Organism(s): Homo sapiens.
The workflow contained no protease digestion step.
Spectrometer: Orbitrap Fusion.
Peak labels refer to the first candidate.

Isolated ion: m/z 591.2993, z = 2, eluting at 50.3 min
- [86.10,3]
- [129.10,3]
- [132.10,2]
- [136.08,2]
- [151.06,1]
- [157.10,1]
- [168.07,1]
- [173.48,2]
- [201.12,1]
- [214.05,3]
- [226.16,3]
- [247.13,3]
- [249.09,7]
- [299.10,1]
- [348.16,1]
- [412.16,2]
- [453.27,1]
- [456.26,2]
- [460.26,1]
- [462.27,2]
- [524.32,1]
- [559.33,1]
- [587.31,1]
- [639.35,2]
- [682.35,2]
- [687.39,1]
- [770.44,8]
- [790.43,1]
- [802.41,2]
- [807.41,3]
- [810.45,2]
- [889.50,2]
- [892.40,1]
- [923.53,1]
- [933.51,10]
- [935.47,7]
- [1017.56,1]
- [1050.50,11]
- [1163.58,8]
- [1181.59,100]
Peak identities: y(1) +L 132.10, y(2) +D 247.13, y(7) 770.44, y(8) +Y 933.51, b(2) +TM(ox) 249.09, b(3) +Y 412.16, b(7) 807.41, b(8) +Q 935.47, b(9) +D 1050.50, b(3)-CH4SO 348.16, parent 1181.59, int. YPKA 460.26, int. PKAVQ 524.32, int. PKAVQD 639.35, imm L/I 86.10, imm Y 136.08
Top candidate: TM(ox)YPKAVQDL, probability 0.99
Modified residues: oxidation on M2
Molecular formula: C52H84N12O17S
Theoretical neutral mass: 1180.5798 Da
Mass error: +3.6 ppm
Matched intensity: 78%
Bonds covered: 5 of 9
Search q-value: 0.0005
Measured neutral mass: 1180.584 Da
Order not fixed by the main ion series: T1-M2, P4-V7